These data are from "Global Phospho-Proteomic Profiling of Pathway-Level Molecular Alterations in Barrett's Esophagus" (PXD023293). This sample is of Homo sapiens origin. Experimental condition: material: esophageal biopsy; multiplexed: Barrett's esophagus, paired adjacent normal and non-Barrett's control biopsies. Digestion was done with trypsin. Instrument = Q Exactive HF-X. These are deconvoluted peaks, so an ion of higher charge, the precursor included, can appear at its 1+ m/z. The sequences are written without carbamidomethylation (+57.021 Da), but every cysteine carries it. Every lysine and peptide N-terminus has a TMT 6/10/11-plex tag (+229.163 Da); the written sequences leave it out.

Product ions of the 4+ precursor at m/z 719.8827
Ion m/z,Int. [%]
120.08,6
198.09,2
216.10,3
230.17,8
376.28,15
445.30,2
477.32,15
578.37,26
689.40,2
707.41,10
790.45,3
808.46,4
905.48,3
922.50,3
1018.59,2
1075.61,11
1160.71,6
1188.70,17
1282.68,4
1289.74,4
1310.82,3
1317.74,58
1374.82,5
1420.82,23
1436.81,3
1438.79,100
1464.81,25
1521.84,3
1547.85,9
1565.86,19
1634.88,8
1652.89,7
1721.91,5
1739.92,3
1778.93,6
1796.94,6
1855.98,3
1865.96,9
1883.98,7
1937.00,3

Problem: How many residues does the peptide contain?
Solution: Number of residues: 21.

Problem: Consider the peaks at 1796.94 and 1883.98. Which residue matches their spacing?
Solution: That is a gap of 87.04, so it matches serine (S) (residue mass 87.03).

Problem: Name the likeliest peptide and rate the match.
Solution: TKSENGLEFTSSGSANTETTK
Estimated confidence: 0.99
Other contenders: -

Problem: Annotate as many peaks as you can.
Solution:
| m/z | ion |
|---|---|
| 120.08 | F immonium |
| 198.09 | internal-NT-H2O |
| 216.10 | internal-NT |
| 230.17 | whole tag |
| 376.28 | y1 |
| 445.30 | internal-KS |
| 477.32 | y2 |
| 578.37 | y3 |
| 689.40 | y4-H2O |
| 707.41 | y4 |
| 790.45 | y5-H2O |
| 808.46 | y5 |
| 905.48 | y6-NH3 |
| 922.50 | y6 |
| 1018.59 | b5 |
| 1075.61 | b6 |
| 1160.71 | a7 |
| 1188.70 | b7 |
| 1289.74 | a8 |
| 1317.74 | b8 |
| 1436.81 | a9 |
| 1464.81 | b9 |
| 1547.85 | b10-H2O |
| 1565.86 | b10 |
| 1634.88 | b11-H2O |
| 1652.89 | b11 |
| 1721.91 | b12-H2O |
| 1739.92 | b12 |
| 1778.93 | b13-H2O |
| 1796.94 | b13 |
| 1855.98 | a14 |
| 1865.96 | b14-H2O |
| 1883.98 | b14 |
| 1937.00 | b15-H2O |

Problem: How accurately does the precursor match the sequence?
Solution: The computed m/z is 719.8828; the error is therefore -0.1 ppm.

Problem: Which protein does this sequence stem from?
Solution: Non-selective voltage-gated ion channel VDAC1 (VDAC1, P21796), residues 33 to 53.

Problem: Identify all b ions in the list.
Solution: b5, b6, b7, b8, b9, b10, b11, b12, b13 and b14.

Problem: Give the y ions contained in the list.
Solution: y1, y2, y3, y4, y5 and y6.